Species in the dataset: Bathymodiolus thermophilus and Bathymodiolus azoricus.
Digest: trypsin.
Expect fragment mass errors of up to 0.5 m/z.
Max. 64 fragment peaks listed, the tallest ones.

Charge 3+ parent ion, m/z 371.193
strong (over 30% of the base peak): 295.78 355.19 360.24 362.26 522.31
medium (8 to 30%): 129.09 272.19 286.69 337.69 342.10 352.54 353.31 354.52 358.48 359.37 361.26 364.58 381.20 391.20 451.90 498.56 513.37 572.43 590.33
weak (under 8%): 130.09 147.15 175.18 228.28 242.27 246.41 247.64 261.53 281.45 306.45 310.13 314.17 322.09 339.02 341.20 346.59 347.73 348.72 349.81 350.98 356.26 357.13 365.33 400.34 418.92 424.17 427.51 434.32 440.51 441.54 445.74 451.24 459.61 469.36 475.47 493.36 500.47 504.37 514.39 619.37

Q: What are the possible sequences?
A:
- KVYMPMTNK (prob. 0.99)

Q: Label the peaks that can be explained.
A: 147.15 y(1) +K; 362.26 y(3) +TN; 493.36 y(4) +M; 590.33 y(5) +P; 295.78 y(5) 2+; 228.28 b(2) +KV; 391.20 b(3) +Y; 522.31 b(4) +M; 619.37 b(5) +P; 129.09 y(1)-H2O; 286.69 y(5)-H2O 2+

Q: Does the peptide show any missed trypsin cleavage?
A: 1; cleavage was missed after K1.